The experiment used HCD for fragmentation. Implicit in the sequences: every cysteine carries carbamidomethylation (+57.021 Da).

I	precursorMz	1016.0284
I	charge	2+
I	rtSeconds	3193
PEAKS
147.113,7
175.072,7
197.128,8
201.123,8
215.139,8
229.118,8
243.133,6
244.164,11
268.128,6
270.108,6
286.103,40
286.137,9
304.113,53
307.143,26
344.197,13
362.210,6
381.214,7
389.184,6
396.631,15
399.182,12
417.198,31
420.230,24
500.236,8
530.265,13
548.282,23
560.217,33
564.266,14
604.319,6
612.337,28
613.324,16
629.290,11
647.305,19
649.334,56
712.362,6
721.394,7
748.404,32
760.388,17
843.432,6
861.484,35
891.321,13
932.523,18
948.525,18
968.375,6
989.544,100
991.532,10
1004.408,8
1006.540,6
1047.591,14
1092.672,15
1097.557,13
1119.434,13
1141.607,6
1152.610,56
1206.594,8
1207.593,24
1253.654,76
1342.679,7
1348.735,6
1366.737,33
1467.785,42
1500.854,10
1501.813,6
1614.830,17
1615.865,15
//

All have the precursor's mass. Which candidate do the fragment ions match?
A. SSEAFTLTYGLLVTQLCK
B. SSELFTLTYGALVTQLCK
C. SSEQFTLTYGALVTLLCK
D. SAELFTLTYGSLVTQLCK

SSELFTLTYGALVTQLCK, listed as B. A count of matched b and y ions gives 9 for A, 17 for B, 5 for C and 8 for D.

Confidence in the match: 0.99
Fragment ions:
m/z 989.544: y9
m/z 1253.654: y11
m/z 1152.610: y10
m/z 649.334: y5
m/z 304.113: b3
m/z 1467.785: y13
m/z 286.103: b3-H2O
m/z 861.484: y7
m/z 1366.737: y12
m/z 748.404: y6
m/z 417.198: b4
m/z 307.143: y2
m/z 420.230: y3
m/z 548.282: y4
m/z 647.305: b6-H2O
m/z 932.523: y8
m/z 760.388: b7-H2O
m/z 564.266: b5
m/z 197.128: int(TL-H2O)
m/z 215.139: int(TL)
m/z 201.123: int(VT)
m/z 147.113: y1
m/z 175.072: b2
m/z 1348.735: y12-H2O
m/z 243.133: int(EL)